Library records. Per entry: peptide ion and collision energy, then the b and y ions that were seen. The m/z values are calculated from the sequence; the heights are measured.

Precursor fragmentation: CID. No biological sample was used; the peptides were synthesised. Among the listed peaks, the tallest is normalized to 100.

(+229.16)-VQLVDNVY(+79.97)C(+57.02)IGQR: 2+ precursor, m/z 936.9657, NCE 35
329.239	16	b1
360.199	9	y3
457.297	26	b2
473.283	10	y4
488.210	1	y7 2+
545.231	3	y8 2+
570.381	24	b3
602.744	1	y9 2+
633.314	16	y5
652.279	4	y10 2+
669.450	22	b4
708.821	5	y11 2+
772.850	12	y12 2+
784.477	100	b5
876.343	24	y6
898.520	36	b6
975.412	13	y7
997.588	19	b7
1089.455	89	y8
1204.482	35	y9
1240.618	17	b8
1303.550	17	y10
1400.648	8	b9
1416.634	17	y11
1513.732	14	b10
1544.693	6	y12
1570.754	3	b11
1698.812	12	b12

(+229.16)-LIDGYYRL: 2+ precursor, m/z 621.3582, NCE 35
343.254	11	b1
451.266	1	y3
456.338	7	b2
555.811	25	b7 2+
571.365	100	b3
628.387	3	b4
671.351	90	y5
786.378	9	y6
791.450	17	b5
899.462	13	y7
954.513	8	b6

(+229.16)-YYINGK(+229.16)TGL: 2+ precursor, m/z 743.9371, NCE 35
393.234	73	b1
466.292	2	y7 2+
556.297	88	b2
599.355	100	b6 2+
647.429	18	y4
649.879	61	b7 2+
669.381	65	b3
678.390	80	b8 2+
704.450	50	y5
783.424	38	b4
818.493	96	y6
840.445	12	b5
931.577	75	y7
1094.641	99	y8
1197.703	2	b6

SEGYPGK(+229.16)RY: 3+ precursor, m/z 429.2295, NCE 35
182.081	3	y1
217.082	16	b2
274.103	4	b3
338.182	4	y2
348.224	2	y3 2+
376.734	2	y4 2+
425.261	2	y5 2+
437.167	2	b4
506.793	7	y6 2+
534.219	5	b5
535.303	100	y7 2+
552.804	2	b8 2+
591.241	2	b6
599.825	2	y8 2+

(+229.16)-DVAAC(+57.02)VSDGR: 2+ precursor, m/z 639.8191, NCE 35
232.140	64	y2
345.197	25	b1
347.167	2	y3
434.199	3	y4
444.266	15	b2
515.303	13	b3
533.268	3	y5
586.340	15	b4
693.298	5	y6
746.370	11	b5
764.336	9	y7
835.373	16	y8
845.439	13	b6
932.471	6	b7
934.441	16	y9
1047.498	100	b8
1104.519	4	b9

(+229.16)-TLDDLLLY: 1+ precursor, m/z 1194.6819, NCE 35
444.302	2	b2
559.329	17	b3
674.356	46	b4
787.440	38	b5
900.524	98	b6
1013.608	100	b7